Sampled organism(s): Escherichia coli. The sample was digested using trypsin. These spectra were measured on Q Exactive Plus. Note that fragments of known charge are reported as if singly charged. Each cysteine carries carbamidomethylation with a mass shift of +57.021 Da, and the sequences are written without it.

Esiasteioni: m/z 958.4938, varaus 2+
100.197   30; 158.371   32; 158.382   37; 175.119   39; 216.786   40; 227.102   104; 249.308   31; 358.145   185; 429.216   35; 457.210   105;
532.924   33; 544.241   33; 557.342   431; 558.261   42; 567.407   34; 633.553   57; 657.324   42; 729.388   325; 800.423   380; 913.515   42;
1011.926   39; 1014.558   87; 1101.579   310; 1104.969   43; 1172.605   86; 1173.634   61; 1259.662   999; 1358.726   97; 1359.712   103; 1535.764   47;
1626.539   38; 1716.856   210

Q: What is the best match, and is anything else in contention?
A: LSPEMVSASTLAGDPITAR, 98%

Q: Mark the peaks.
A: [(175.119, "y1"), (227.102, "internal PE"), (358.145, "internal PEM"), (457.210, "internal PEMV"), (544.241, "internal PEMVS"), (557.342, "y5"), (558.261, "b5"), (657.324, "b6"), (729.388, "y7"), (800.423, "y8"), (913.515, "y9"), (1014.558, "y10"), (1101.579, "y11"), (1172.605, "y12"), (1259.662, "y13"), (1358.726, "y14")]

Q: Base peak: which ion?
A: m/z 1259.662, ion y13, the last 13 residues (SASTLAGDPITAR), charge 1+.

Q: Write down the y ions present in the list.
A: y1, y5, y7, y8, y9, y10, y11, y12, y13 and y14.

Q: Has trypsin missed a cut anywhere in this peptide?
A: No site was missed.

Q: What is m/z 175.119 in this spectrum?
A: m/z 175.119: y1, the last residue (R), charge 1+.